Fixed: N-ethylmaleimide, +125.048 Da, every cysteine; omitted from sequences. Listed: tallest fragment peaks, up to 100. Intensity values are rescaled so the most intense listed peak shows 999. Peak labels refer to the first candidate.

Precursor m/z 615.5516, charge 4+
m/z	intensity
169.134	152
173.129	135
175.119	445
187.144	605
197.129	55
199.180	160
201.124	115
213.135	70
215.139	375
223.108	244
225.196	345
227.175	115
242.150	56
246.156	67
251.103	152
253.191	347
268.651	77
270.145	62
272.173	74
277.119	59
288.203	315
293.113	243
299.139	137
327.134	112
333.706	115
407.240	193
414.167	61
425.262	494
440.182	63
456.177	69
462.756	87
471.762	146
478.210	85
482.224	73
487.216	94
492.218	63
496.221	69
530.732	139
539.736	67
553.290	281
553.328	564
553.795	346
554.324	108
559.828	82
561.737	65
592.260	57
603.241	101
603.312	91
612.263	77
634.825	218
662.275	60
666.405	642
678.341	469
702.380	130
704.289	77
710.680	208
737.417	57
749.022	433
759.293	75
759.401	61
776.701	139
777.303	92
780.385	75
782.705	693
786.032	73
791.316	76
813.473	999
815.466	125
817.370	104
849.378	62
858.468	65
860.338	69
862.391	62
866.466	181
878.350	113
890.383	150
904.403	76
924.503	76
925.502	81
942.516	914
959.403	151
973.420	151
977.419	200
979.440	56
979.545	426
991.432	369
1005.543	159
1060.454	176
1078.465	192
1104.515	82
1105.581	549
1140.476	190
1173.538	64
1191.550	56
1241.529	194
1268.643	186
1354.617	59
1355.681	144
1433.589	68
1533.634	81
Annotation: {"173.129": "int. SL-CO", "175.119": "y1+", "187.144": "a2+", "197.129": "b2-H2O+", "201.124": "int. SL", "213.135": "y3++", "215.139": "b2+", "223.108": "int. SY-CO", "242.150": "int. LQ", "251.103": "int. SY", "268.651": "y4-NH3++", "277.119": "int. EF", "288.203": "y2+", "293.113": "int. YE", "299.139": "int. YY-CO", "327.134": "int. YY", "333.706": "y5++", "407.240": "y6++", "414.167": "int. SYY", "425.262": "y3+", "440.182": "int. YEF", "456.177": "int. YYE", "462.756": "y7-H2O++", "471.762": "y7++", "487.216": "b9-H2O++", "496.221": "b9++", "553.290": "y8++", "553.795": "y8++ iso1", "603.241": "int. YYEF", "634.825": "y9++", "666.405": "y5+", "678.341": "y10++", "710.680": "y17+++", "749.022": "y18+++", "782.705": "y19+++", "813.473": "y6+", "817.370": "b7+", "904.403": "b8+", "924.503": "y7-H2O+", "925.502": "y7-H2O+ iso1", "942.516": "y7+", "973.420": "b9-H2O+", "991.432": "b9+", "1104.515": "b10+", "1105.581": "y8+", "1191.550": "b11+", "1268.643": "y9+", "1354.617": "b12+", "1355.681": "y10+"}
Sequence: LTDDRSESSLSYYEFLQHIR - 99%
Calculated monoisotopic mass: 2458.1765 Da
Matched intensity: 65%
Backbone bonds with an ion: 15 of 19
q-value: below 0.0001
Measured neutral mass: 2458.177 Da
Residues the ladder does not order: D4-E7, L16-Q17

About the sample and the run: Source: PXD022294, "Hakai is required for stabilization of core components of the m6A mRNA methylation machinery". Derived from Drosophila melanogaster. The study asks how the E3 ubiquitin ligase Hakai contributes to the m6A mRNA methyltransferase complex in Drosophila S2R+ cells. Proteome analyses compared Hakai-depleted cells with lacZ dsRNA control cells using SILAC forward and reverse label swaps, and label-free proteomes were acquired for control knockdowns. Proteolysis: trypsin. Acquisition details: instrument Q Exactive Plus, fragmentation HCD.